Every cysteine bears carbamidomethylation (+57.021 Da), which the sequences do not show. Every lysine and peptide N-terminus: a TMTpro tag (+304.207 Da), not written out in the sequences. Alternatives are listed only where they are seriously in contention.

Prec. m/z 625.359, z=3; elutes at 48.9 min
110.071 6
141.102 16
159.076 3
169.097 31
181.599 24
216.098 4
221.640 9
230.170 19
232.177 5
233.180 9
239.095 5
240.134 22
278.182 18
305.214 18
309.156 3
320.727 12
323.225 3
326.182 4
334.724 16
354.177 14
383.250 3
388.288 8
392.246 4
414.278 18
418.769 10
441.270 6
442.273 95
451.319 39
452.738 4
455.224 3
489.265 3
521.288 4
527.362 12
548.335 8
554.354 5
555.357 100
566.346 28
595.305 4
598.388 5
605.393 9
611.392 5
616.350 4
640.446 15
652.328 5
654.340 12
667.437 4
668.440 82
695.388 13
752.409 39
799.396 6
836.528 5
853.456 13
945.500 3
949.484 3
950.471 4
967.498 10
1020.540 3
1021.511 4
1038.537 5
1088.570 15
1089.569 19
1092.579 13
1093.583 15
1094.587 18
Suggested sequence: HLIPAANTGES(+27.99)K [90%]
Modifications: formylation on S11
Monoisotopic mass: 1873.0555 Da
Backbone bonds with an ion: 11 of 11
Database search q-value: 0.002
Species: Mus musculus
Neutral mass: 1873.055 Da
Residues whose order the peaks leave open: none
What each peak is: b2 555.36 | b1 442.27 | b3 668.44 | y1 451.32 | y4 752.41 | PA internal 169.10 | y2 566.35 | PAA internal 240.13 | cleaved tag 305.21 | a1 414.28 | b2(2+) 278.18 | b3(2+) 334.72 | PA-CO internal 141.10 | a3 640.45 | PAAN internal 354.18 | y3 695.39 | y5 853.46 | a2 527.36 | y6 967.50 | b5(2+) 418.77 | b1(2+) 221.64 | y2-H2O 548.34 | imm. H 110.07 | y7 1038.54 | b5 836.53 | y9-NH3(2+) 595.31 | y6-NH3 950.47 | NT internal 216.10 | y7-NH3 1021.51 | b4(2+) 383.25 | PAANT internal 455.22 | y6-H2O 949.48 | TG internal 159.08

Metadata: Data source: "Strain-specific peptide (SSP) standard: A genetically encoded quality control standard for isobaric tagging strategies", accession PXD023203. Biological source: Mus musculus. Mouse liver proteins digested with trypsin, peptides labelled with TMTpro 16-plex, pooled 1:1 across channels, C18 SPE; Orbitrap Eclipse LC-MS with hrMS2, SPS-MS3 or RTS-MS3 acquisition, with or without FAIMS. Experimental condition: material: liver; mixed channels: liver from 8 mouse strains (129S1/SvImJ, A/J, C57BL/6J, CAST/EiJ, NOD/ShiLtJ, NZO/HlLtJ, PWK/PhJ, WSB/EiJ). The digestion used trypsin. These are HCD spectra acquired on Orbitrap Eclipse.